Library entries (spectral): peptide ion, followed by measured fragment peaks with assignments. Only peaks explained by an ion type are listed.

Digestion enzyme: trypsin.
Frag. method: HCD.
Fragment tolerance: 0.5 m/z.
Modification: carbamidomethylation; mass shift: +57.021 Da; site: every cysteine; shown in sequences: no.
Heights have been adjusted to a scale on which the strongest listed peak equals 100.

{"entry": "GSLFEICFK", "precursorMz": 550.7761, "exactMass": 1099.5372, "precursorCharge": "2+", "mz_values": [956.58, 844.47, 843.49, 697.39, 696.45, 568.29, 567.33, 522.32, 455.20, 454.20, 437.21, 436.17, 294.15, 277.15, 276.20, 258.01, 240.12, 147.08, 145.11, 129.10, 127.16, 120.12, 117.09], "intensity_values": [5, 37, 92, 26, 65, 24, 72, 7, 22, 82, 14, 7, 57, 52, 11, 10, 63, 29, 12, 26, 8, 100, 10], "ion": ["y7", "y6 13C", "y6", "y5 13C", "y5", "y4 13C", "y4", "y8(2+)", "y3 13C", "y3", "y3-NH3", "y3-H2O", "y2", "y2-NH3", "y2-H2O", "b3", "b3-H2O", "y1", "b2", "y1-H2O", "b2-H2O", "F immonium", "a2"]}
Reliability: confident